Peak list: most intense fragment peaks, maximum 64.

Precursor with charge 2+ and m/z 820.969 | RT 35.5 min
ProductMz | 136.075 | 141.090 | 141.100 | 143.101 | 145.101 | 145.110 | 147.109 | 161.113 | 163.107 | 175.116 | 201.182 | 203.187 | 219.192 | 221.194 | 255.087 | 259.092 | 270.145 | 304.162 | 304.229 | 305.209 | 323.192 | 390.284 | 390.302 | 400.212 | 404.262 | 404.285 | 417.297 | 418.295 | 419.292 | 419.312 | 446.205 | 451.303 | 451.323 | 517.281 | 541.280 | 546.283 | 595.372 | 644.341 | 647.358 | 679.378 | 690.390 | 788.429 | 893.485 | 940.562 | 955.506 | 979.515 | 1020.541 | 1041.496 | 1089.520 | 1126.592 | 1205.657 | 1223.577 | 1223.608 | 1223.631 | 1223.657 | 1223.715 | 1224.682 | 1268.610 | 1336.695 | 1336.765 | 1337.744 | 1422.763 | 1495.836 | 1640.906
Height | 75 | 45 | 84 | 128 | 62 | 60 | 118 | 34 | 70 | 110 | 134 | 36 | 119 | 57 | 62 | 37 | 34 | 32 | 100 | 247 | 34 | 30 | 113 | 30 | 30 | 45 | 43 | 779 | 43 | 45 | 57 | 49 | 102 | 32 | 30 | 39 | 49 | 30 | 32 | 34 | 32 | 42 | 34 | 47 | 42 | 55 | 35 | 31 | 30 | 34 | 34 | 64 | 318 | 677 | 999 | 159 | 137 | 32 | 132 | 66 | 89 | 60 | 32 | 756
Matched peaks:
* 175.116 = y1
* 304.162 = y2
* 679.378 = y5
* 979.515 = y8
* 1126.592 = y9
* 1223.631 = y10
* 418.295 = b1
* 1224.682 = b8
* 400.212 = y3-17
* 390.302 = a1
* 446.205 = internal PFSN
* 644.341 = internal PFSNVV
* 136.075 = immonium Y
* 305.209 = intact tag
Interpretation: (+304.21)-IPFSNVVYIER
Certainty: very high
Mods: an iTRAQ 8-plex tag on the N-terminus | Monoisotopic mass: 1639.9240 Da | Intensity explained: 33% | Backbone bonds with an ion: 7 of 10 | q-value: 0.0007 | Observed mass: 1639.923 Da

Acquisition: Material from Arachis hypogaea was analysed. Conditions of this sample: run type: fraction series; material: shell; extract: high-pH reversed-phase peptide fraction; itraq channels: mixed treatment conditions. Protease: trypsin. Instrument used: TripleTOF 5600.